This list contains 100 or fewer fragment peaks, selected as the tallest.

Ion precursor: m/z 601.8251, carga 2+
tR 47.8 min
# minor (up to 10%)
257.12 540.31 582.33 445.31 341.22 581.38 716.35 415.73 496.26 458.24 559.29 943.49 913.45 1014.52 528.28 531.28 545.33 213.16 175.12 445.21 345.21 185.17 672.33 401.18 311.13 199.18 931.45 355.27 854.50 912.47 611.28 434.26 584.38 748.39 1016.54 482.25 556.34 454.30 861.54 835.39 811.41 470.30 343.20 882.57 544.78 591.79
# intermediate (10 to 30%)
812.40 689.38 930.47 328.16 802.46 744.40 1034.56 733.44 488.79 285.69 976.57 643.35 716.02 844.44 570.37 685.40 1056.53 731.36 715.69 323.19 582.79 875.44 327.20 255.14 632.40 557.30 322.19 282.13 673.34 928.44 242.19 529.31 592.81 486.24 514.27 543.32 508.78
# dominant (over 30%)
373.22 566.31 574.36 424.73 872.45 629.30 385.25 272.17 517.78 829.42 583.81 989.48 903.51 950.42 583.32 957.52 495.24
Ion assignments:
| m/z | ion |
|---|---|
| 282.13 | b3-H2O |
| 401.18 | b4 |
| 445.31 | y4 |
| 496.26 | b5-H2O |
| 508.78 | y9-H2O 2+ |
| 514.27 | b5 |
| 517.78 | y9 2+ |
| 556.34 | y5-H2O |
| 566.31 | y10 2+ |
| 574.36 | y5 |
| 611.28 | b6-H2O |
| 629.30 | b6 |
| 689.38 | y6 |
| 802.46 | y7 |
| 903.51 | y8 |
| 928.44 | b9 |
| 1016.54 | y9-H2O |
| 1034.56 | y9 |
| 1056.53 | b10 |
Potential peptides:
#1 APMTLDEGLKK [high, 99%]
Formula: C52H91N13O17S
Calculated monoisotopic mass: 1201.6377 Da
Observed mass: 1201.636 Da

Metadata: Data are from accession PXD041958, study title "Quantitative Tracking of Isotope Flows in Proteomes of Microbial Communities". Sample conditions: organism: acid mine drainage microbial community; material: biofilm; time: time point 0; setting: laboratory bioreactor, 40 °C, aerobic. Cleaved with trypsin. Measured on LTQ Orbitrap Velos (CID).